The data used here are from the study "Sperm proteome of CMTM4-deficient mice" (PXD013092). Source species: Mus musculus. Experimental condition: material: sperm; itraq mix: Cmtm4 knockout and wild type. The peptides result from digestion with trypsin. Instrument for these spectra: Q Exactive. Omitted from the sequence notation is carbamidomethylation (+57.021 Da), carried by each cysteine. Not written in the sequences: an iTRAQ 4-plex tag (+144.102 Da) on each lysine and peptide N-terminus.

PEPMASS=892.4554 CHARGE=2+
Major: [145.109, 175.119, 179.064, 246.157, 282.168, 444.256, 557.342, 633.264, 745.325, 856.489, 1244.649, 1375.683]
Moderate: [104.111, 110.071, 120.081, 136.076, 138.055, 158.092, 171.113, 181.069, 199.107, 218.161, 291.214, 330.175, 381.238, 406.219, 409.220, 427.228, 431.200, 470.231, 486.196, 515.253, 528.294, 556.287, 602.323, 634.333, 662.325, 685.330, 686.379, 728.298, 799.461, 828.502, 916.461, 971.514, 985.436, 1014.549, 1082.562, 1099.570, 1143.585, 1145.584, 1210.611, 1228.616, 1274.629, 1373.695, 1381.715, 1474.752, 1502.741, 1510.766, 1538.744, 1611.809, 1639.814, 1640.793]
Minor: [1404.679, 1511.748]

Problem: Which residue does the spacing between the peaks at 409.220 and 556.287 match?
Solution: The interval measures 147.067 and matches phenylalanine (F), residue mass 147.068.

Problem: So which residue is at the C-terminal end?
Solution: Arginine (R)

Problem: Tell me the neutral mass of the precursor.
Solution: Computed: 1782.896 Da. Method: (m/z − 1.00728) × 2.

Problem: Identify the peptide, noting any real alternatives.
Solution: TYFEQN[Deamidated]GLELPTAR
Probability: 99%

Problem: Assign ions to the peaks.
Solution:
175.119: y1
444.256: y4
557.342: y5
686.379: y6
799.461: y7
856.489: y8
971.514: y9
1099.570: y10
1228.616: y11
1375.683: y12
246.157: b1
409.220: b2
556.287: b3
685.330: b4
985.436: b7
1538.744: b12
158.092: y1-NH3
330.175: y3-NH3
427.228: y4-NH3
1210.611: y11-H2O
218.161: a1
528.294: a3
171.113: int(GL)
199.107: int(PT)
120.081: immonium F
136.076: immonium Y
145.109: tag ion

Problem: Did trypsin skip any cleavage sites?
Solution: It has none.

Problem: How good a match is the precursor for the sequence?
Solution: Error in ppm: +2.9 (calculated m/z 892.4528).

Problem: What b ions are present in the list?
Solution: b1, b2, b3, b4, b7 and b12.

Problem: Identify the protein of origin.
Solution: Coiled-coil domain-containing protein 39 (Ccdc39, Q9D5Y1), residues 857 to 870.